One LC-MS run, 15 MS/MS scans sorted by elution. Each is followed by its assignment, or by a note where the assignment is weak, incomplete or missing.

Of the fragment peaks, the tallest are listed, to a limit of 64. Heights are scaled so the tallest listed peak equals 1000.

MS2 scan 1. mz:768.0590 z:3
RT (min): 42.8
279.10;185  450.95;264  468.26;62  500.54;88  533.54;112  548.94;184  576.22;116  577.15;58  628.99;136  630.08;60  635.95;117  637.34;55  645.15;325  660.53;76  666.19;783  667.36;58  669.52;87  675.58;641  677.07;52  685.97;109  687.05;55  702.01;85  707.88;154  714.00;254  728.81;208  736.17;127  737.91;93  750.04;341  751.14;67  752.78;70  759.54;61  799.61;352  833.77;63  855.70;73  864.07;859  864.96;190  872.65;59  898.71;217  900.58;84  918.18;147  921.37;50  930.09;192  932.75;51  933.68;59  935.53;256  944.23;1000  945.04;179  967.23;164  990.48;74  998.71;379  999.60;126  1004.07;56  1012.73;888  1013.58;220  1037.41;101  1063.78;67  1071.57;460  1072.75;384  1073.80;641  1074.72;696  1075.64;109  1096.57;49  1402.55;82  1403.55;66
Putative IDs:
#1 [TMTpro]-YK[TMTpro]PVC[Carbamidomethyl]NQVEC[Carbamidomethyl]HPY (confidence 99%)
Cleavages seen: 11 of 12
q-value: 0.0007
Measured neutral mass: 2301.155 Da
Specificity: one end was not made by the enzyme
Peak assignments: 279.10 = y2 | 576.22 = y4 | 1402.55 = y11 | 702.01 = y11++ | 918.18 = y12++ | 468.26 = b1 | 900.58 = b2 | 450.95 = b2++ | 1096.57 = b4 | 548.94 = b4++ | 628.99 = b5++ | 685.97 = b6++ | 750.04 = b7++ | 799.61 = b8++ | 864.07 = b9++ | 944.23 = b10++ | 1012.73 = b11++ | 675.58 = b11+++ | 707.88 = b12+++ | 677.07 = b6-H2O++ | 872.65 = a2 | 577.15 = y4 isotope | 1403.55 = y11 isotope

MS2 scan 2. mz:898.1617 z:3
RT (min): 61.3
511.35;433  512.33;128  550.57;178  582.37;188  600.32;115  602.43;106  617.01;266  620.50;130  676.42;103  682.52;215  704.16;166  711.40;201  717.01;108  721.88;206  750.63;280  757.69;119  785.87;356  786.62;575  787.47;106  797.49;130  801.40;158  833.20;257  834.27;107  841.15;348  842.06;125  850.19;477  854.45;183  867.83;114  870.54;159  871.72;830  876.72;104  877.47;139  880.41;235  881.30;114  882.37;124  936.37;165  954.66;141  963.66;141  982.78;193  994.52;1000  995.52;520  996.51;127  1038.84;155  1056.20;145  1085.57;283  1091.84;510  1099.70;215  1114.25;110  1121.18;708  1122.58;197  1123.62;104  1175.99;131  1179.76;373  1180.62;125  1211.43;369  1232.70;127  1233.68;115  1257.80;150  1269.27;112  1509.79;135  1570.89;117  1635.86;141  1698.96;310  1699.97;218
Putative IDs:
#1 [TMTpro]-ILAAQGQLSAQGGAQPSVEAPAAPR (confidence 90%)
Cleavages seen: 13 of 24
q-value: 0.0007
Organism: Homo sapiens
Measured neutral mass: 2691.463 Da
Peak assignments: 511.35 = y5 | 582.37 = y6 | 711.40 = y7 | 994.52 = y10 | 1122.58 = y11 | 797.49 = y17++ | 602.43 = b3 | 801.40 = b5 | 1099.70 = b8 | 1257.80 = b10 | 721.88 = b12++ | 750.63 = b13++ | 1570.89 = b14 | 785.87 = b14++ | 1698.96 = b15 | 850.19 = b15++ | 1056.20 = b19++ | 1091.84 = b20++ | 1175.99 = b22++ | 1211.43 = b23++ | 1232.70 = y13-H2O | 617.01 = y13-H2O++ | 841.15 = b15-H2O++ | 982.78 = b18-H2O++ | 512.33 = y5 isotope | 995.52 = y10 isotope | 1123.62 = y11 isotope | 1233.68 = y13-H2O isotope | 1699.97 = b15 isotope

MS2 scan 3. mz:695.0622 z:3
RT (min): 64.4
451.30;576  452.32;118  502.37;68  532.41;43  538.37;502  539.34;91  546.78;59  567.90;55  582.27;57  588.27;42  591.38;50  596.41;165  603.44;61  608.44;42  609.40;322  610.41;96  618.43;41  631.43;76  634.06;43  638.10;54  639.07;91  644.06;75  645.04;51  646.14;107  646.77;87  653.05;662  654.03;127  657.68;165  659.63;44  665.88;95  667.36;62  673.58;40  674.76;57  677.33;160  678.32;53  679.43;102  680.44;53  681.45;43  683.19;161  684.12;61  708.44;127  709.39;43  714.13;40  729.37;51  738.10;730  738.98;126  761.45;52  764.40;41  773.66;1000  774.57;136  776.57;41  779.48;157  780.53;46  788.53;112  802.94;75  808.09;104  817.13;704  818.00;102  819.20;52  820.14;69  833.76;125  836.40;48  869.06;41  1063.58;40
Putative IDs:
#1 [TMTpro]-VDVAVN[Deamidated]C[Carbamidomethyl]AGIAVASK[TMTpro] (confidence 98%)
Cleavages seen: 9 of 14
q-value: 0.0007
Organism: Homo sapiens
Measured neutral mass: 2082.165 Da
Peak assignments: 451.30 = y1 | 538.37 = y2 | 609.40 = y3 | 708.44 = y4 | 779.48 = y5 | 618.43 = b3 | 788.53 = b5 | 1063.58 = b7 | 596.41 = b9++ | 653.05 = b10++ | 738.10 = b12++ | 773.66 = b13++ | 817.13 = b14++ | 761.45 = y5-H2O | 679.43 = b11-H2O++ | 808.09 = b14-H2O++ | 452.32 = y1 isotope | 539.34 = y2 isotope | 610.41 = y3 isotope | 709.39 = y4 isotope | 780.53 = y5 isotope

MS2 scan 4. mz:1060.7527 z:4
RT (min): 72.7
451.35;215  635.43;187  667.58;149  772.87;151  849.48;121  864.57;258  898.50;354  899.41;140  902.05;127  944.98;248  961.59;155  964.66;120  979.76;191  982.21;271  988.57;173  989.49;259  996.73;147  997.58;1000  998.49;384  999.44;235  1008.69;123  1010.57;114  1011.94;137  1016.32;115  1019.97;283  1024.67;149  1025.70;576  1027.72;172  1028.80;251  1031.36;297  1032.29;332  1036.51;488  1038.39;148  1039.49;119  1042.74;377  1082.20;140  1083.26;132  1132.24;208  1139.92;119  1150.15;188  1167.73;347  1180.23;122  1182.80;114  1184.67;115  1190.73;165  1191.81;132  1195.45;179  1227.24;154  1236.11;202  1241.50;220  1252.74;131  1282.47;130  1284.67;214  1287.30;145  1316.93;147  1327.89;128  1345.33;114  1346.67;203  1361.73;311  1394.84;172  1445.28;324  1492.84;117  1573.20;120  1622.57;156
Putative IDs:
#1 [TMTpro]-YSDVEVPASVTGYSFASDGDSGTC[Carbamidomethyl]S[Phospho]PLRHSFQK[TMTpro] (confidence 60%)
#2 [TMTpro]-YSDVEVPASVTGYSFASDGDSGTC[Carbamidomethyl]SPLRHS[Phospho]FQK[TMTpro] (confidence 20%)
#3 [TMTpro]-YSDVEVPASVTGYSFASDGDS[Phospho]GTC[Carbamidomethyl]SPLRHSFQK[TMTpro] (confidence 10%)
#4 [TMTpro]-YSDVEVPASVTGYSFASDGDSGT[Phospho]C[Carbamidomethyl]SPLRHSFQK[TMTpro] (confidence 10%)
Organism: Homo sapiens
Measured neutral mass: 4238.982 Da
Peak assignments for the leading candidate: 451.35 = y1 | 1316.93 = y8 | 1132.24 = y17++ | 1167.73 = y18++ | 1241.50 = y19++ | 1284.67 = y20++ | 1394.84 = y22++ | 1445.28 = y23++ | 1622.57 = y27++ | 898.50 = b5 | 997.58 = b6 | 1252.74 = b9 | 989.49 = b16++ | 982.21 = y15-H3PO4++ | 1036.51 = p-H3PO4++++ | 899.41 = b5 isotope | 998.49 = b6 isotope

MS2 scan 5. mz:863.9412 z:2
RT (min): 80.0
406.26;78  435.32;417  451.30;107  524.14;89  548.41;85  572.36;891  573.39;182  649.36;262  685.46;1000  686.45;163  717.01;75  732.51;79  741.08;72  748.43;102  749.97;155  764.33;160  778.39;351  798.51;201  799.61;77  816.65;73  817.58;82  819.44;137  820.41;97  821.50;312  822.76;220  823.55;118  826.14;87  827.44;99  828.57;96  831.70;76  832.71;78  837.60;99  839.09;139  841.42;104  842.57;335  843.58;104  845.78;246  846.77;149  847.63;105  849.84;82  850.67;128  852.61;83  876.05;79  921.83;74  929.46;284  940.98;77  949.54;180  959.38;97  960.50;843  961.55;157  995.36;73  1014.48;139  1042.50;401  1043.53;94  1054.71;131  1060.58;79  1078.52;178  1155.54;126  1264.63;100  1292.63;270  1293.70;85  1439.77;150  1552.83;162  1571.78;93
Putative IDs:
#1 [TMTpro]-TQDEC[Trioxidation]ILHFLR (confidence 90%)
Cleavages seen: 9 of 10
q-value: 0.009
Measured neutral mass: 1725.868 Da
Peak assignments: 435.32 = y3 | 572.36 = y4 | 685.46 = y5 | 798.51 = y6 | 949.54 = y7 | 1078.52 = y8 | 406.26 = b1 | 649.36 = b3 | 778.39 = b4 | 929.46 = b5 | 1042.50 = b6 | 1155.54 = b7 | 1292.63 = b8 | 1439.77 = b9 | 1552.83 = b10 | 1060.58 = y8-H2O | 1014.48 = a6 | 1264.63 = a8 | 573.39 = y4 isotope | 686.45 = y5 isotope | 799.61 = y6 isotope | 1043.53 = b6 isotope | 1293.70 = b8 isotope

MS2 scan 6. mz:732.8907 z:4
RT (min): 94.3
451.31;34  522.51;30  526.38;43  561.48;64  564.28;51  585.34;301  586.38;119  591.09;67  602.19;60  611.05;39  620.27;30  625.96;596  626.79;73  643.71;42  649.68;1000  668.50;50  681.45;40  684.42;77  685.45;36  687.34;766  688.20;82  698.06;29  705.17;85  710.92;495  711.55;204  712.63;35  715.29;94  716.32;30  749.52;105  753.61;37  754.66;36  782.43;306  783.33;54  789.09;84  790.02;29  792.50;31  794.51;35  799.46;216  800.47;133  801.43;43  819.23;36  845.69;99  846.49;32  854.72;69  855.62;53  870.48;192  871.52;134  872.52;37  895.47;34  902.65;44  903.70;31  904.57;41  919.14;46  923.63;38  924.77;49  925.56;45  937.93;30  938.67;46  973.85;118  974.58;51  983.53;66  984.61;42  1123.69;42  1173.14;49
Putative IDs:
#1 [TMTpro]-TPAARPEDYEAALNAALADVPELAR (confidence 90%)
Cleavages seen: 8 of 24
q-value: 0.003
Organism: Homo sapiens
Measured neutral mass: 2927.534 Da
Specificity: one end was not made by the enzyme
Peak assignments: 585.34 = y5 | 684.42 = y6 | 799.46 = y7 | 870.48 = y8 | 983.53 = y9 | 789.09 = b12++ | 845.69 = b13++ | 902.65 = b14++ | 973.85 = b16++ | 782.43 = y7-NH3 | 586.38 = y5 isotope | 685.45 = y6 isotope | 783.33 = y7-NH3 isotope | 800.47 = y7 isotope | 871.52 = y8 isotope | 984.61 = y9 isotope

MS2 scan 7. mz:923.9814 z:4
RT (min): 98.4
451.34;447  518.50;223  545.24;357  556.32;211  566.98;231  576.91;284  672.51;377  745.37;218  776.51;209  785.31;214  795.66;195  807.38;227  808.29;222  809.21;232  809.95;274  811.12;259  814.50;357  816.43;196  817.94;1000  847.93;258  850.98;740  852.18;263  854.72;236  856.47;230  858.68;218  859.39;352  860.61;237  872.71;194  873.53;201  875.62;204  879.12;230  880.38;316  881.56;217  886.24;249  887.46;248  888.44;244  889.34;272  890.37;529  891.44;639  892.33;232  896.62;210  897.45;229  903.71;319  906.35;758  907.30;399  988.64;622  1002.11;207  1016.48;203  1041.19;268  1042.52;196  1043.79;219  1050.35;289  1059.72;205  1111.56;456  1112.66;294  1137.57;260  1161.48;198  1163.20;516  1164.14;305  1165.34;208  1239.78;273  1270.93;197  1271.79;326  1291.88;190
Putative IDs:
#1 [TMTpro]-VELR[Deamidated]SYVSEPELATLSGDMAQPSLGLVGPESR (confidence 40%)
Measured neutral mass: 3691.896 Da
Peak assignments: 545.24 = y5 | 814.50 = y8 | 1111.56 = y11 | 556.32 = y11++ | 807.38 = y16++ | 850.98 = y17++ | 1050.35 = y21++ | 1163.20 = y23++ | 576.91 = b7++ | 854.72 = b12++ | 1291.88 = b21++ | 873.53 = b5-NH3 | 890.37 = b5 or b13++ | 1239.78 = y12 or b8 | 1112.66 = y11 isotope

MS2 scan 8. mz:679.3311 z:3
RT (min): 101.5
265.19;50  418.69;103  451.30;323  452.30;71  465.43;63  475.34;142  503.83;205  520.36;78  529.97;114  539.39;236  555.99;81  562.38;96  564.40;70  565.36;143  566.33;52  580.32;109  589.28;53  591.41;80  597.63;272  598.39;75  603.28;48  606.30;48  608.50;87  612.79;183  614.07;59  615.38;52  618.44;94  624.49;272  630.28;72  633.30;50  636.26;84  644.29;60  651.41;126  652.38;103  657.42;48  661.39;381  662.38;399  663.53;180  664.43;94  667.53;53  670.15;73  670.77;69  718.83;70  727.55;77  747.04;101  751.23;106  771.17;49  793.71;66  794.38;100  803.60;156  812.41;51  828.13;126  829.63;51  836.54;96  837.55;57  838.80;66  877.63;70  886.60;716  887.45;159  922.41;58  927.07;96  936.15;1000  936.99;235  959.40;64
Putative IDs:
#1 [TMTpro]-QC[Carbamidomethyl]QDLGAFTESMVVF (confidence 90%)
Cleavages seen: 4 of 14
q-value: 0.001
Organism: Homo sapiens
Measured neutral mass: 2034.971 Da
Specificity: one end was not made by the enzyme
Peak assignments: 265.19 = y2 | 812.41 = y7 | 959.40 = y8 | 539.39 = b7++ | 612.79 = b8++ | 886.60 = b13++ | 936.15 = b14++ | 828.13 = b12-H2O++ | 927.07 = b14-H2O++ | 565.36 = a2

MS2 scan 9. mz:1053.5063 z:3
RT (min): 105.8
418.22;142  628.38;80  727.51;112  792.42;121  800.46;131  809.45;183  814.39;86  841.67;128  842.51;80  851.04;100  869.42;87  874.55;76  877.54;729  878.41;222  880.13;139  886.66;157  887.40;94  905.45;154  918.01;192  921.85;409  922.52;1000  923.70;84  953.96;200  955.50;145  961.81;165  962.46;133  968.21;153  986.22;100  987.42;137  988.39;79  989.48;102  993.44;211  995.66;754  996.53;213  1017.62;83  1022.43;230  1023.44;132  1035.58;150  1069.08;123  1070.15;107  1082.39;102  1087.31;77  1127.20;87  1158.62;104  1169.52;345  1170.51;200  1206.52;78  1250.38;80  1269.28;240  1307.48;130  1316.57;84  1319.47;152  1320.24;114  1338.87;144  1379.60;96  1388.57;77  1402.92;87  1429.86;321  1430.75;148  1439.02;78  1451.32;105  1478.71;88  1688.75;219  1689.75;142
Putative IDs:
#1 [TMTpro]-ATIANM[Oxidation]C[Carbamidomethyl]PEYGATAAFFPVDEVSITY (confidence 60%)
Measured neutral mass: 3157.497 Da
Peak assignments: 1022.43 = y9 | 1169.52 = y10 | 1316.57 = y11 | 922.52 = b6 | 1082.39 = b7 | 851.04 = b13++ | 886.66 = b14++ | 921.85 = b15++ | 995.66 = b16++ | 1069.08 = b17++ | 1338.87 = b22++ | 1439.02 = b24++ | 905.45 = b6-NH3 | 877.54 = b14-H2O++ | 1429.86 = b24-H2O++ | 923.70 = b6 isotope | 1023.44 = y9 isotope | 1170.51 = y10 isotope

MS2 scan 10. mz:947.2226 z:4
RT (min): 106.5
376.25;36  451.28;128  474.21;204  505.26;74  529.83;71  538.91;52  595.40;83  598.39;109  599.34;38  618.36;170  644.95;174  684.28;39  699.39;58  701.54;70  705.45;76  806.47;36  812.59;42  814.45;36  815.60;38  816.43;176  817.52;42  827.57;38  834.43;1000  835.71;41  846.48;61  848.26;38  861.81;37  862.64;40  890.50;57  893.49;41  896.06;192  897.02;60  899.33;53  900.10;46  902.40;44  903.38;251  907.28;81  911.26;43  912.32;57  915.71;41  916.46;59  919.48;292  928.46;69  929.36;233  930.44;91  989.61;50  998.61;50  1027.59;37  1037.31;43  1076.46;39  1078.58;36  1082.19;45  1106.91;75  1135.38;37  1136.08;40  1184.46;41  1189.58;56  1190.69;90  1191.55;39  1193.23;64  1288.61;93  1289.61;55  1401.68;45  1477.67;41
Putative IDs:
#1 [TMTpro]-SPEEVTELVLDNC[Carbamidomethyl]LC[Carbamidomethyl]VN[Ammonia-loss]GEIEGLNDTFK[TMTpro] (confidence 40%)
#2 [TMTpro]-SPEEVTELVLDNC[Carbamidomethyl]LC[Carbamidomethyl]VNGEIEGLN[Ammonia-loss]DTFK[TMTpro] (confidence 25%)
Measured neutral mass: 3784.861 Da
Peak assignments for the leading candidate: 451.28 = y1 | 598.39 = y2 | 699.39 = y3 | 814.45 = y4 | 928.46 = y5 | 998.61 = y15++ | 1078.58 = y16++ | 1193.23 = y18++ | 618.36 = b3 | 846.48 = b5 | 474.21 = b6++ | 1076.46 = b7 | 1189.58 = b8 | 595.40 = b8++ | 1288.61 = b9 | 644.95 = b9++ | 1401.68 = b10 | 896.06 = b13++ | 1082.19 = b16++ | 1477.67 = b24-H2O++ | 919.48 = a6 | 599.34 = y2 isotope | 1289.61 = b9 isotope

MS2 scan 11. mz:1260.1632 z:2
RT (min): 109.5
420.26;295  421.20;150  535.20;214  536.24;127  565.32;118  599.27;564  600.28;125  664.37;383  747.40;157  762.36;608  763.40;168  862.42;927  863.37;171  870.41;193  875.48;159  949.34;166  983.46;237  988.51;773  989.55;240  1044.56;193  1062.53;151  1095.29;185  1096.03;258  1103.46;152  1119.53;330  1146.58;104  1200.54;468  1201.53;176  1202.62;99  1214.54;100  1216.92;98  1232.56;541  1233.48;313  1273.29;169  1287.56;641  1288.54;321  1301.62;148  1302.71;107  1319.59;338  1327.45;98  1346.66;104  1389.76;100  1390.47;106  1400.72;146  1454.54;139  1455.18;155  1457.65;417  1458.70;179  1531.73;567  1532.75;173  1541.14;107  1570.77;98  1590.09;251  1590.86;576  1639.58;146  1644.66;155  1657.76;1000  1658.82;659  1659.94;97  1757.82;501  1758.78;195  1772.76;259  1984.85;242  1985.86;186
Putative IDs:
#1 [TMTpro]-N[Deamidated]DVLDSLGISPDLLPEDFVR (confidence 99%)
Cleavages seen: 15 of 19
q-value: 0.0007
Organism: Homo sapiens
Measured neutral mass: 2518.312 Da
Peak assignments: 421.20 = y3 | 536.24 = y4 | 762.36 = y6 | 875.48 = y7 | 988.51 = y8 | 1103.46 = y9 | 1200.54 = y10 | 1287.56 = y11 | 1400.72 = y12 | 1457.65 = y13 | 1570.77 = y14 | 1657.76 = y15 | 1772.76 = y16 | 1984.85 = y18 | 420.26 = b1 | 535.20 = b2 | 747.40 = b4 | 862.42 = b5 | 949.34 = b6 | 1062.53 = b7 | 1119.53 = b8 | 1232.56 = b9 | 1319.59 = b10 | 1531.73 = b12 | 1644.66 = b13 | 1757.82 = b14 | 1044.56 = b7-H2O | 1214.54 = b9-H2O | 1301.62 = b10-H2O | 763.40 = y6 isotope | 863.37 = b5 isotope | 989.55 = y8 isotope | 1201.53 = y10 isotope | 1233.48 = b9 isotope | 1288.54 = y11 isotope | 1302.71 = b10-H2O isotope | 1458.70 = y13 isotope | 1532.75 = b12 isotope | 1658.82 = y15 isotope | 1758.78 = b14 isotope | 1985.86 = y18 isotope

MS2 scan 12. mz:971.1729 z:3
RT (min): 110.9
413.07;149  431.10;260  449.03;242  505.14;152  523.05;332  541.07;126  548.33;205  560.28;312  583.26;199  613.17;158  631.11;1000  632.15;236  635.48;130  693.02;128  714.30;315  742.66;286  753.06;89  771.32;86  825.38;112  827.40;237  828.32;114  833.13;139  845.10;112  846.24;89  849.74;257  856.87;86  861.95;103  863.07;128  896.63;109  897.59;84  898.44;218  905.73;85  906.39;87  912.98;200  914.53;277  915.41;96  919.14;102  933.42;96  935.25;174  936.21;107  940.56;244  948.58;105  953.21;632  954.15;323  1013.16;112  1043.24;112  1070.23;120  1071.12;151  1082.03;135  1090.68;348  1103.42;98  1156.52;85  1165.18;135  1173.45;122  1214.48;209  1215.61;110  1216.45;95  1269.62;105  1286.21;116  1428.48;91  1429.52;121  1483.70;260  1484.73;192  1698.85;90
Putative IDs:
#1 [TMTpro]-AALPGILSELDVDVNEGSLMELQGH (confidence 90%)
Cleavages seen: 11 of 24
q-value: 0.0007
Organism: Homo sapiens
Measured neutral mass: 2910.497 Da
Specificity: one end was not made by the enzyme
Peak assignments: 583.26 = y5 | 714.30 = y6 | 827.40 = y7 | 914.53 = y8 | 1214.48 = y11 | 1428.48 = y13 | 560.28 = b3 | 940.56 = b7 | 1269.62 = b10 | 1483.70 = b12 | 742.66 = b12++ | 849.74 = b14++ | 906.39 = b15++ | 1165.18 = b20++ | 1286.21 = b22++ | 1043.24 = b18++ or y19++ | 1090.68 = b19-H2O++ or y20-H2O++ | 828.32 = y7 isotope | 915.41 = y8 isotope | 1215.61 = y11 isotope | 1484.73 = b12 isotope

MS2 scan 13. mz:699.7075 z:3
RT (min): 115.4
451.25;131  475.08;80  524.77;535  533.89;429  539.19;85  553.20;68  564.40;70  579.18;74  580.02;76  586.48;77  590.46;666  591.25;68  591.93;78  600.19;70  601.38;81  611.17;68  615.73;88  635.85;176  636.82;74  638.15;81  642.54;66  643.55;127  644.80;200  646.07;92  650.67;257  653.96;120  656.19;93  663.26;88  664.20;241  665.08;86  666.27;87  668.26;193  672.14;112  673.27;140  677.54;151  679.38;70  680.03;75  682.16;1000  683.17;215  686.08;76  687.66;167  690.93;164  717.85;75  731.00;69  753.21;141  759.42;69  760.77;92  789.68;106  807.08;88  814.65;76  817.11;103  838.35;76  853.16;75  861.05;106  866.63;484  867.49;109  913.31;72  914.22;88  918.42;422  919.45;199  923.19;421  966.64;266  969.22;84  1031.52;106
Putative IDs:
#1 [TMTpro]-AYEPDSVLPLADGVLSF (confidence 90%)
Cleavages seen: 9 of 16
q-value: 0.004
Organism: Homo sapiens
Measured neutral mass: 2096.101 Da
Specificity: one end was not made by the enzyme
Peak assignments: 918.42 = y9 | 1031.52 = y10 | 539.19 = b2 | 668.26 = b3 | 533.89 = b7++ | 590.46 = b8++ | 731.00 = b11++ | 817.11 = b13++ | 866.63 = b14++ | 923.19 = b15++ | 966.64 = b16++ | 914.22 = b15-H2O++ | 919.45 = y9 isotope

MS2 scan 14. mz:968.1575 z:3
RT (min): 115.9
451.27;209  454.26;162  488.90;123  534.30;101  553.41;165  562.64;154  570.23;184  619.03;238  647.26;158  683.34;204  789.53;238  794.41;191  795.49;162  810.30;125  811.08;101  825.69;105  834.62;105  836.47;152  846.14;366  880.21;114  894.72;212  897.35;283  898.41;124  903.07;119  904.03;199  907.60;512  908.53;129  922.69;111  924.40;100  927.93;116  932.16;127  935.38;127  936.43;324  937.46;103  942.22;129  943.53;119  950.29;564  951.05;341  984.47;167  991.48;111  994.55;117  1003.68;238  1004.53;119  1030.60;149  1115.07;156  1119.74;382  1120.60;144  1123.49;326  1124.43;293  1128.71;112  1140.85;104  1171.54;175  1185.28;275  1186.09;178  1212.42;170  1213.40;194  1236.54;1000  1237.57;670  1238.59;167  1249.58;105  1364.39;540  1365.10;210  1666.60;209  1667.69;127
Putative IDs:
#1 [TMTpro]-FEVNISELPDEIDISSYIEQ[Deamidated]TR (confidence 55%)
#2 [TMTpro]-FEVNISELPDEIDISSYIEQTR[Deamidated] (confidence 40%)
Organism: Homo sapiens
Measured neutral mass: 2901.451 Da
Peak assignments for the leading candidate: 534.30 = y4 | 647.26 = y5 | 810.30 = y6 | 897.35 = y7 | 984.47 = y8 | 1212.42 = y10 | 1666.60 = y14 | 794.41 = b4 | 907.60 = b5 | 994.55 = b6 | 1123.49 = b7 | 1236.54 = b8 | 789.53 = b11++ | 846.14 = b12++ | 1003.68 = b15++ | 1128.71 = b17++ | 1185.28 = b18++ | 1249.58 = b19++ | 1364.39 = b21++ | 1119.74 = b17-H2O++ | 898.41 = y7 isotope | 908.53 = b5 isotope | 1124.43 = b7 isotope | 1237.57 = b8 isotope | 1667.69 = y14 isotope

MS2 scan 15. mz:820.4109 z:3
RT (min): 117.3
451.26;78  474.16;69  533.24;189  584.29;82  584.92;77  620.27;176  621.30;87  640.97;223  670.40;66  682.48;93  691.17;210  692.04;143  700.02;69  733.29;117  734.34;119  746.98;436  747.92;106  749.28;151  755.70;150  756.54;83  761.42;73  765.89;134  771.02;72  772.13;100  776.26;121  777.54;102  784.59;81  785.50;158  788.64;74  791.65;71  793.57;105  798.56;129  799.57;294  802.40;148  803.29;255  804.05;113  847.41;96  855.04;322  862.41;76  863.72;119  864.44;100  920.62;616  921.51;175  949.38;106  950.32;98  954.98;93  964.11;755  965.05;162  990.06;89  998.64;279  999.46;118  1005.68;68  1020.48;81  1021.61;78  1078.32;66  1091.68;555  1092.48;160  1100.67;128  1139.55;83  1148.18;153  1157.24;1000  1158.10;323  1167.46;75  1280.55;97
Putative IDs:
#1 [TMTpro]-IDLDSDGFLTESELSSWIQ (confidence 90%)
Cleavages seen: 12 of 18
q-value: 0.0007
Organism: Homo sapiens
Measured neutral mass: 2458.211 Da
Specificity: one end was not made by the enzyme
Peak assignments: 620.27 = y5 | 733.29 = y6 | 862.41 = y7 | 949.38 = y8 | 1078.32 = y9 | 761.42 = b4 | 1020.48 = b7 | 1167.46 = b8 | 1280.55 = b9 | 640.97 = b9++ | 799.57 = b12++ | 920.62 = b14++ | 964.11 = b15++ | 1100.67 = b17++ | 1157.24 = b18++ | 682.48 = b10-H2O++ | 746.98 = b11-H2O++ | 855.04 = b13-H2O++ | 998.64 = b16-H2O++ | 1091.68 = b17-H2O++ | 1148.18 = b18-H2O++ | 533.24 = y4 or b2 | 621.30 = y5 isotope

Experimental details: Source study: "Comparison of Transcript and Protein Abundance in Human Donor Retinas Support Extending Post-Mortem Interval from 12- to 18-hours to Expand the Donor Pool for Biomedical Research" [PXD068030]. The sample analysed here came from Homo sapiens. Recorded for this sample: material: retina (macular punch inferior to fovea); mixed in multiplex: post-mortem interval 12 h and 18 h, 7 donors; fraction: high pH fraction 24% acetonitrile. The protein sample was treated with trypsin for digestion. Spectra were recorded on Orbitrap Eclipse using CID fragmentation. Low-resolution MS/MS; allow 0.5 m/z on fragment masses.